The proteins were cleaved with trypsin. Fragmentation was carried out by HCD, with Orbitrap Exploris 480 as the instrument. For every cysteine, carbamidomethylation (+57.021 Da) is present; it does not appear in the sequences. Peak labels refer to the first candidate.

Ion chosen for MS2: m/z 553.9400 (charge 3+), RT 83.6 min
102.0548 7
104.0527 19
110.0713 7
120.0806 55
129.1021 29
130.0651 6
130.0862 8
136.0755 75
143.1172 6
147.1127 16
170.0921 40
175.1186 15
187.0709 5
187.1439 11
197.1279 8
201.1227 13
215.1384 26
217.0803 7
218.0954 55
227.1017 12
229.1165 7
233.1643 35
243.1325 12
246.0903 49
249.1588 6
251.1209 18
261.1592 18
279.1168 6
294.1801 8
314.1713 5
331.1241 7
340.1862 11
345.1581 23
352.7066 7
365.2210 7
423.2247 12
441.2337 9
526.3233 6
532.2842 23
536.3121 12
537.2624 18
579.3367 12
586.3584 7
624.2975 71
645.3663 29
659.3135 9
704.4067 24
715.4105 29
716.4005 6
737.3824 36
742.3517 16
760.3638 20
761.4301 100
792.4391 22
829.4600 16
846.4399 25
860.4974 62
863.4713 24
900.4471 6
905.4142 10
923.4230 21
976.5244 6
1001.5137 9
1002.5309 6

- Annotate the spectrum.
  - 147.1127: y_1 +K
- 294.1801: y_2 +F
- 365.2210: y_3 +A
- 537.2624: y_5 +GD
- 624.2975: y_6 +S
- 737.3824: y_7 +L
- 900.4471: y_8 +Y
- 659.3135: b_6
- 760.3638: b_7 +T
- 923.4230: b_8 +Y
- 129.1021: y_1-H2O
- 130.0862: y_1-NH3
- 742.3517: b_7-H2O
- 905.4142: b_8-H2O
- 331.1241: SGDA internal
- 120.0806: immonium F
- 136.0755: immonium Y

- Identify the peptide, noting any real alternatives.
  TKGWADTYLSGDAFK (secure)
Probable second peptide in the scan: ELAFLNSGVR [z=2] - y_1 175.1186, b_2 243.1325, b_3 314.1713, y_5 532.2842, y_6 645.3663, y_7 792.4391, y_8 863.4713